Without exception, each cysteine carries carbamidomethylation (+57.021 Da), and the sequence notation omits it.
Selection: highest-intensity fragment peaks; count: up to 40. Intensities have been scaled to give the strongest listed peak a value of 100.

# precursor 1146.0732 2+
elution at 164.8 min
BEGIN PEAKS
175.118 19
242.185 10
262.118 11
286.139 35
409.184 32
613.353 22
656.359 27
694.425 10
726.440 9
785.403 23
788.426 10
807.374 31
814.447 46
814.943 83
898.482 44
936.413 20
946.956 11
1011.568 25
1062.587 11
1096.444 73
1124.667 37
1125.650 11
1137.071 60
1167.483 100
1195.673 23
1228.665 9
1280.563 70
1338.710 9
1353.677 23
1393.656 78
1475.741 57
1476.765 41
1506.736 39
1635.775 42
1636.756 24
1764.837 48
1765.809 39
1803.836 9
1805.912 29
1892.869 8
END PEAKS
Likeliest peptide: EGVLKEEILLACEGGTGTCVR (99%)
Mods: only the fixed ones | Calculated monoisotopic mass: 2290.1297 Da | Precursor mass error: +0.9 ppm | Share of listed intensity explained: 63% | Cleavages seen: 12 of 20 | Stretches of unproven order: E1-V3, G14-V20
Fragment annotation: y11 1167.483; y13 1393.656; y10 1096.444; y12 1280.563; prec-18^2 1137.071; y16 1764.837; b8 898.482; y15 1635.775; y14 1506.736; b10 1124.667; b3 286.139; y8 807.374; b6 656.359; b9 1011.568; b11 1195.673; b7 785.403; y9 936.413; y1 175.118; y17^2 946.956; int LK 242.185; b12-17 1338.710

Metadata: The sample was sourced from Homo sapiens. The sample: strain: K562; treatment: none (nuclear proteome); extract: nuclear extract, FASP digest; method: label-free, SAX fractionation; fraction: SAX pH 8. The digest was prepared with trypsin. Fragmentation by HCD.